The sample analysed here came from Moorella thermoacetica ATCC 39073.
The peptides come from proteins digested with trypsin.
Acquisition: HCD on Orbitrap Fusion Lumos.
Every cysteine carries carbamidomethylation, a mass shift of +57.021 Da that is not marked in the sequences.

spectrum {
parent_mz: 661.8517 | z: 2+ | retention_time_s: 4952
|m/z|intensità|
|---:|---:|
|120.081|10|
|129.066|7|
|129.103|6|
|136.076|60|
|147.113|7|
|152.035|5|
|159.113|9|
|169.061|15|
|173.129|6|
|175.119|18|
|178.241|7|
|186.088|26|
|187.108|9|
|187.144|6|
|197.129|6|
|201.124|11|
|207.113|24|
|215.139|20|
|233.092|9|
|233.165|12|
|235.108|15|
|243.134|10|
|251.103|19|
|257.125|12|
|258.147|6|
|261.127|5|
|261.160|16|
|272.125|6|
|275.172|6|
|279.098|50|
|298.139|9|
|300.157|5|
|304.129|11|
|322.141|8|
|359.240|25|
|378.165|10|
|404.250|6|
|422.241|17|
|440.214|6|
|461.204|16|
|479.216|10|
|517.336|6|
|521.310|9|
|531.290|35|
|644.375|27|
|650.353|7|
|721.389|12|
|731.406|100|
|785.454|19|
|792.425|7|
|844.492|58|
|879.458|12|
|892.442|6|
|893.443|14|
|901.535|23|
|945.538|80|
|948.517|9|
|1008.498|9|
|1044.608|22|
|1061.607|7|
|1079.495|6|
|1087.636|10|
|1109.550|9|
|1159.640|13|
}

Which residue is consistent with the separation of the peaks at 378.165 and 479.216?
The match is threonine (T): gap 101.051, residue mass 101.048.

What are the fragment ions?
m/z 175.12: y1 +R
m/z 359.24: y3 +AI
m/z 531.29: y5 +GD
m/z 644.38: y6 +L
m/z 731.41: y7 +S
m/z 844.49: y8 +L
m/z 945.54: y9 +T
m/z 1044.61: y10 +V
m/z 1159.64: y11 +D
m/z 279.10: b2 +YD
m/z 378.17: b3 +V
m/z 479.22: b4 +T
m/z 461.20: b4-H2O
m/z 251.10: a2
m/z 173.13: int. VT-CO
m/z 187.14: int. TL-CO
m/z 197.13: int. TL-H2O
m/z 201.12: int. VT
m/z 215.14: int. TL
m/z 258.15: int. SLG
m/z 300.16: int. DAI
m/z 136.08: Imm-Y

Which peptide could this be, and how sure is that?
YDVTLSLGDAIR - firm, 99%

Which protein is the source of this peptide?
5-hydroxybenzimidazole synthase BzaB (bzaB, Q2RHR5), residues 218 to 229 (shared; other genes: 1).

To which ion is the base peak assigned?
m/z 731.406 is assigned as y7, that is, the last 7 residues (SLGDAIR), charge 1+.

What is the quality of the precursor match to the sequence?
The calculated value is m/z 661.8512, and the resulting error is +0.8 ppm.

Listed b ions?
b2, b3 and b4.